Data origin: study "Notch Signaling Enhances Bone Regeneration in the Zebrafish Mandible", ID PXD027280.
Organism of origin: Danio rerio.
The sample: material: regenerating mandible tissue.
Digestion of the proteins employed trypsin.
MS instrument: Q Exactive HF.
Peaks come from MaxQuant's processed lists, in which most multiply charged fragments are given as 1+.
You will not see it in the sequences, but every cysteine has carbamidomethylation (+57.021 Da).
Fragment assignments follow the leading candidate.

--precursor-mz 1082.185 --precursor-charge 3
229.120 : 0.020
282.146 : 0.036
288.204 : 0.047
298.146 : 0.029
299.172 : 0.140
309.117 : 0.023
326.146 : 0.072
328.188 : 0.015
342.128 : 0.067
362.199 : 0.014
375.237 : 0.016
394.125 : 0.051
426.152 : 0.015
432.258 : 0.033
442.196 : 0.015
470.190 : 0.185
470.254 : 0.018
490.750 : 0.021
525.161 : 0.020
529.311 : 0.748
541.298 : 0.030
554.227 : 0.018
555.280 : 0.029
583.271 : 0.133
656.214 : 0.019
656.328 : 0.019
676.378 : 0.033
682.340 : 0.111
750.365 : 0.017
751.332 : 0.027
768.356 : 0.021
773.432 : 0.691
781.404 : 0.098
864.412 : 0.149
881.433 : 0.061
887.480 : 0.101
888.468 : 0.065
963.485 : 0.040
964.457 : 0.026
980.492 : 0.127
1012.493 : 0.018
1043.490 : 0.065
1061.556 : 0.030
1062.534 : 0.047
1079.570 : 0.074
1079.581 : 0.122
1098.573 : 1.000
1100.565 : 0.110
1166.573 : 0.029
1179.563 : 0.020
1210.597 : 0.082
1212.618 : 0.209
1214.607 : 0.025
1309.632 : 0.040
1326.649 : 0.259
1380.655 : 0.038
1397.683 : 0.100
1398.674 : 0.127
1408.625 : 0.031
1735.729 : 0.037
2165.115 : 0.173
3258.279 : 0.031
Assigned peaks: 288.204: y2 | 375.237: y3 | 432.258: y4 | 529.311: y5 | 676.378: y6 | 773.432: y7 | 887.480: y8 | 1098.573: y10 | 1212.618: y11 | 1326.649: y12 | 1397.683: y13 | 299.172: b3 | 768.356: b7 | 881.433: b8 | 980.492: b9 | 1079.570: b10 | 1210.597: b11 | 1309.632: y12-NH3 | 1380.655: y13-NH3 | 282.146: b3-NH3 | 751.332: b7-NH3 | 864.412: b8-NH3 | 963.485: b9-NH3 | 1061.556: b10-H2O | 1062.534: b10-NH3 | 229.120: internal DI | 326.146: internal NNP | 342.128: internal PDE | 394.125: internal YDD | 426.152: internal MMY | 470.190: internal PDEQ | 583.271: internal PDEQI | 682.340: internal PDEQIV
Proposed sequence: QGIPDEQIVVMMYDDIANNPNNPFPGSIR
Confidence: very strong
PTMs: none
Formula: C141H218N38O46S2
Calculated mass: 3243.5329 Da
Cleavages seen: 17 of 28
Precursor neutral mass: 3243.533 Da